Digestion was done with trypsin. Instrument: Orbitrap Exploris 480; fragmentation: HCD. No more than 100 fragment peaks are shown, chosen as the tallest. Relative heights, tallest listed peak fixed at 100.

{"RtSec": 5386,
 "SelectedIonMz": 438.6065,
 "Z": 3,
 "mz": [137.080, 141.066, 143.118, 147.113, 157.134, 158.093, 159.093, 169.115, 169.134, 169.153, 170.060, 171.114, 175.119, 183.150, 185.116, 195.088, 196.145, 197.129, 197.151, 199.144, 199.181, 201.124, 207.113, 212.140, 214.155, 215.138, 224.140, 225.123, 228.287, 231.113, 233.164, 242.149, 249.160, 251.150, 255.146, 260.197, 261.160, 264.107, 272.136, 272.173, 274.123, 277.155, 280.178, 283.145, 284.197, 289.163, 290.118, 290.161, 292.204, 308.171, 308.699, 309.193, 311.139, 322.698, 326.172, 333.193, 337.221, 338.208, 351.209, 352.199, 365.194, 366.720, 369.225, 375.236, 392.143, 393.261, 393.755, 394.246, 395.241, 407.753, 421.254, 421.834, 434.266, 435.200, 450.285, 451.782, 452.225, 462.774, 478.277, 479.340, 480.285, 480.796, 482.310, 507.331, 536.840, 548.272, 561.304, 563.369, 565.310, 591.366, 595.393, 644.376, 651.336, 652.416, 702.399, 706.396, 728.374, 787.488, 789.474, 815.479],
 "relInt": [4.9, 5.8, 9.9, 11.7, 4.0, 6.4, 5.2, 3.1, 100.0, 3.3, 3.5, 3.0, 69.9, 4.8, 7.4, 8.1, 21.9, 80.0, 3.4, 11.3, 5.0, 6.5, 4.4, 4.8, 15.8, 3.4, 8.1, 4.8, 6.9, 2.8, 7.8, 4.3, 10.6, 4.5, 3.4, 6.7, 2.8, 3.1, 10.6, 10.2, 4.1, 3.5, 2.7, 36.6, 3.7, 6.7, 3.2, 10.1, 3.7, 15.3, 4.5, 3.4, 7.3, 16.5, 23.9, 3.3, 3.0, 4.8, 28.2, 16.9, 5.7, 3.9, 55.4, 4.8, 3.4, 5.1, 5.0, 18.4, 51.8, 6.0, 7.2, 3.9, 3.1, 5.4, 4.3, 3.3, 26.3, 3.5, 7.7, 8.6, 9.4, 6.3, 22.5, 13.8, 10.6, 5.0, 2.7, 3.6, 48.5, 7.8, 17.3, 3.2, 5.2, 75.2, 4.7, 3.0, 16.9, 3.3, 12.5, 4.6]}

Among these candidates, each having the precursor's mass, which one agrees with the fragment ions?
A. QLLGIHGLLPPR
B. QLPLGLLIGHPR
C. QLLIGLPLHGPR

Choose A, QLLGIHGLLPPR. In terms of matched b and y ions, the counts are 12 for A, 4 for B and 7 for C.

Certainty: near certain
Ion assignments:
- 652.42: y6
- 175.12: y1
- 369.23: y3
- 395.24: y7++
- 351.21: b7-H2O++
- 482.31: y4
- 394.25: b4-H2O
- 595.39: y5
- 352.20: y3-NH3
- 322.70: b6-H2O++
- 214.16: a2
- 308.17: int(GIH)
- 507.33: b5-H2O
- 789.47: y7
- 536.84: y10++
- 272.17: y2
- 143.12: int(LG-CO)
- 224.14: b2-H2O
- 195.09: int(HG)
- 185.12: y3++
- 421.25: int(LGIH)
- 158.09: y1-NH3
- 407.75: b8-H2O++
- 365.19: int(GIHG)
- 338.21: b3-NH3
- 225.12: b2-NH3
- 702.40: b7-NH3
- 815.48: b8-NH3
- 251.15: int(IH)
- 242.15: b2
- 284.20: int(LLG)
- 255.15: y2-NH3
- 451.78: y8++
- 337.22: b3-H2O
- 171.11: int(LG)